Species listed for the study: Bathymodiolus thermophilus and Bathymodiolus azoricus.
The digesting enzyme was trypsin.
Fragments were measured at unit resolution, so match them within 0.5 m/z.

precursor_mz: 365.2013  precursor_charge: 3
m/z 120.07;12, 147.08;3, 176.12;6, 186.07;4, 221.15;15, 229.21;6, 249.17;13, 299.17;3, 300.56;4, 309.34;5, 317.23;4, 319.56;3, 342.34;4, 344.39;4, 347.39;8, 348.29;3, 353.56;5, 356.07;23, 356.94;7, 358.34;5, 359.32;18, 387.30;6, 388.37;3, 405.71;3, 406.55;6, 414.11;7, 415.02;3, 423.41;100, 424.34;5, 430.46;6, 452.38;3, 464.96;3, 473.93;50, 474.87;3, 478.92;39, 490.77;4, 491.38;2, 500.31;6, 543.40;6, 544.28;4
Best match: FTIDNDKLK
Conf.: probable
Calculated monoisotopic mass: 1092.5815 Da; Share of listed intensity explained: 51%; Bond coverage: 3 of 8; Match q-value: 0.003; Measured neutral mass: 1092.582 Da; Order not fixed by the main ion series: I3-L8
Ion assignments: imm. F = 120.07; y1 = 147.08; a2 = 221.15; b2 = 249.17; precursor-18^3 = 359.32; y7^2 = 423.41; y8^2 = 473.93